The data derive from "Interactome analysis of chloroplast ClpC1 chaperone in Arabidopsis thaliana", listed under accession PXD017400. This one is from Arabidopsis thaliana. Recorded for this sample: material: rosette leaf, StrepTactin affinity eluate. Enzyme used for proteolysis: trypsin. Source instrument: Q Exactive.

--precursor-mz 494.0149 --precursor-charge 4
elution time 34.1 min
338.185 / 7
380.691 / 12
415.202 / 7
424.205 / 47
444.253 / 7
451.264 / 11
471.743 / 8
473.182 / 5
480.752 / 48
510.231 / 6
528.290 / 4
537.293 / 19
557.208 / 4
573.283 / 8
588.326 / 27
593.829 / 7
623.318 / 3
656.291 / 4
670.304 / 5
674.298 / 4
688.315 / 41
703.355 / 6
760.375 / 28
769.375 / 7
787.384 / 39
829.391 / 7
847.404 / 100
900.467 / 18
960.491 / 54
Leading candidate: SKDIEDVLILSGDHLYR, 0.99
Formula: C87H141N23O29; Monoisotopic mass: 1972.0266 Da; Explained intensity: 95%; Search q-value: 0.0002; Residues whose order the peaks leave open: S1-I4, Y16-R17
Fragment assignments:
y2 338.185
y6^2+ 380.691
y7-H2O^2+ 415.202
y7^2+ 424.205
b4 444.253
y3 451.264
y8-H2O^2+ 471.743
y8^2+ 480.752
y9-H2O^2+ 528.290
y9^2+ 537.293
b5 573.283
y4 588.326
y10^2+ 593.829
b6-H2O 670.304
b6 688.315
y5 703.355
y6 760.375
b7-H2O 769.375
b7 787.384
y7-H2O 829.391
y7 847.404
b8 900.467
y8 960.491